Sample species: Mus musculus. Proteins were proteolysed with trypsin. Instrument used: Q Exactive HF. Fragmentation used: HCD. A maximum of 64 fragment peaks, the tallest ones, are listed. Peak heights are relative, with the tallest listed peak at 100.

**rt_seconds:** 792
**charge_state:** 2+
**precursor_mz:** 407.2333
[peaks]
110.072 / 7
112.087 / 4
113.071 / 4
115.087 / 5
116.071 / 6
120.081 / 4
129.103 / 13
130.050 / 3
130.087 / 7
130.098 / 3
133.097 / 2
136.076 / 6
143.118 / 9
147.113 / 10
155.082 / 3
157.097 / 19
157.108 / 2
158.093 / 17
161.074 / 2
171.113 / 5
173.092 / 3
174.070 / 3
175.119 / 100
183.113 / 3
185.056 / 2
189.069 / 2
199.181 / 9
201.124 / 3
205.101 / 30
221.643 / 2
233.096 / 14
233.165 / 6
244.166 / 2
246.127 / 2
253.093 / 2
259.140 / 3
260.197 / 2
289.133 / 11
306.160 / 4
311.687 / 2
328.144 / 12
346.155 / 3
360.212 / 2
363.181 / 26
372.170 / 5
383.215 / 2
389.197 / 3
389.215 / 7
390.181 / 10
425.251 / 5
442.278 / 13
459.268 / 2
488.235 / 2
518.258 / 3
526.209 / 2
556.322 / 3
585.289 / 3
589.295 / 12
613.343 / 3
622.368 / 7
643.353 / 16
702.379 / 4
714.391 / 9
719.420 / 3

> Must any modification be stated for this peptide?
No modification to report.

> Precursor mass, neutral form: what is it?
The m/z less the proton mass (1.00728), all multiplied by 2, is 812.452 Da.

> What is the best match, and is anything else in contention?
{"VASNPGLR": 0.99}

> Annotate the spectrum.
175.119 = y1+; 158.093 = y1-NH3+; 643.353 = y6+; 442.278 = y4+; 714.391 = y7+; 143.118 = a2+; 425.251 = y4-NH3+; 171.113 = b2+; 112.087 = Imm-R-NH3; 556.322 = y5+; 157.108 = y1-H2O+; 221.643 = y4++

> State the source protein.
Cyclic GMP-AMP phosphodiesterase SMPDL3A (Smpdl3a, P70158), residues 194 to 201.